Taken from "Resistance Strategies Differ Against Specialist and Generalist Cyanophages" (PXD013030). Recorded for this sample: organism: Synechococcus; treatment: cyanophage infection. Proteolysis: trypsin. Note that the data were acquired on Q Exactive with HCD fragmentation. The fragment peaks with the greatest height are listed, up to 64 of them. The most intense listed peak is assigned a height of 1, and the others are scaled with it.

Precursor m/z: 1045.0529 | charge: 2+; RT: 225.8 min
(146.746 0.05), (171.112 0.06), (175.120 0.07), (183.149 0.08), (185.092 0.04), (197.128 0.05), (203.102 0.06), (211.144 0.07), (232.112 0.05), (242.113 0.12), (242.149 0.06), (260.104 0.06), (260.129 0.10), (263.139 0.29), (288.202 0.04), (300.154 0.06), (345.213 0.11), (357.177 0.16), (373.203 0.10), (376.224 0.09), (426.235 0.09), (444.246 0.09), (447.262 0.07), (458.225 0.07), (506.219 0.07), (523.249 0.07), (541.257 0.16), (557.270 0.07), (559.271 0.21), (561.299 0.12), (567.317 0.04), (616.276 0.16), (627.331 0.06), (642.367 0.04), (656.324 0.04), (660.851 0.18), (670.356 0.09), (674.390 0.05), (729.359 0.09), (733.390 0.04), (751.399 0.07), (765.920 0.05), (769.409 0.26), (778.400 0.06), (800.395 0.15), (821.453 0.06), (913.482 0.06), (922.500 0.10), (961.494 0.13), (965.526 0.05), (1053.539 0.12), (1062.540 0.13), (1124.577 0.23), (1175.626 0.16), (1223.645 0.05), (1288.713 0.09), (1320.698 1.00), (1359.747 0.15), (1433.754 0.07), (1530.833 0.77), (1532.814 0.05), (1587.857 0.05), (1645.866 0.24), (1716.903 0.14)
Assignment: TTGLADPLPVAMTFLGSELR
Estimated probability: 99%
Formula: C93H153N23O29S
Calculated monoisotopic mass: 2088.0925 Da
Error: -0.6 ppm
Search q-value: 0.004
Measured neutral mass: 2088.091 Da
Peptide ends: one end was not made by the enzyme
Residues the ladder does not order: G3-L4, G16-E18
Fragment ions:
ion	m/z
y12	1320.698
y14	1530.833
b8	769.409
y15	1645.866
y10	1124.577
b6	559.271
y12++	660.851
b6-H2O	541.257
internal-GLAD	357.177
y16	1716.903
b3-H2O	242.113
y9	1053.539
y5	561.299
a4	345.213
y8	922.500
b4	373.203
b5-H2O	426.235
b5	444.246
internal-PL-CO	183.149
internal-PL	211.144
y1	175.120
b8-H2O	751.399
internal-GLA	242.149
y7	821.453
b2	203.102
internal-LAD	300.154
internal-GL	171.112
y6	674.390
y14++	765.920
internal-PV	197.128
b10	965.526
y11	1223.645
y2	288.202
b2-H2O	185.092
b7	656.324